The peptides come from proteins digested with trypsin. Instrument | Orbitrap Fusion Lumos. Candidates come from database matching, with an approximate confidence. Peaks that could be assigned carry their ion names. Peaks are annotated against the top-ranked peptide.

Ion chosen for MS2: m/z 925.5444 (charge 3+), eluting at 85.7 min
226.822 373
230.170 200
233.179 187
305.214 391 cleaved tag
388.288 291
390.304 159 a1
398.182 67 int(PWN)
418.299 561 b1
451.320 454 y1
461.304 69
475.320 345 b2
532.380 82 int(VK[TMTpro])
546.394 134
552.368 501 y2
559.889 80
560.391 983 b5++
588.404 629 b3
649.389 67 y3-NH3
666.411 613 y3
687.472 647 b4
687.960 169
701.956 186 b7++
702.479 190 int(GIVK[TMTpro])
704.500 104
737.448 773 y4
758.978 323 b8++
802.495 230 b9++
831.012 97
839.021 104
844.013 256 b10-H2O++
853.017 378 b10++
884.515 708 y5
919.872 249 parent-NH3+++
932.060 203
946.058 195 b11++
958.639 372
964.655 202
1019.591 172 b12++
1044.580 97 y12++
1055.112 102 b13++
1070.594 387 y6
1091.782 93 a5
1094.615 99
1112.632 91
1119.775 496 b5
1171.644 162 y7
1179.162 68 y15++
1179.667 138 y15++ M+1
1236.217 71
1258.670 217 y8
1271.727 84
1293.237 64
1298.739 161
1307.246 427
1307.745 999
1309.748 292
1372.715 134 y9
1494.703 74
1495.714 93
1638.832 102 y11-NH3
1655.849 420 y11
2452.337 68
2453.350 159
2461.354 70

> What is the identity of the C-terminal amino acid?
That is lysine (K).

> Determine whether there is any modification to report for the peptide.
Modified: yes (a TMTpro tag on the N-terminus, a TMTpro tag on K5 and a TMTpro tag on K16).

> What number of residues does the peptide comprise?
The peptide has 16 residues.

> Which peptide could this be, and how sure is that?
[TMTpro]-LGIVK[TMTpro]PWNSTWFANTK[TMTpro]
Confidence: 99%
Lower-ranked matches: nothing close

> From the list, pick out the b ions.
b1, b2, b3, b4, b5, b7, b8, b9, b10, b11, b12 and b13.

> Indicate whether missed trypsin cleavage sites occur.
It has none.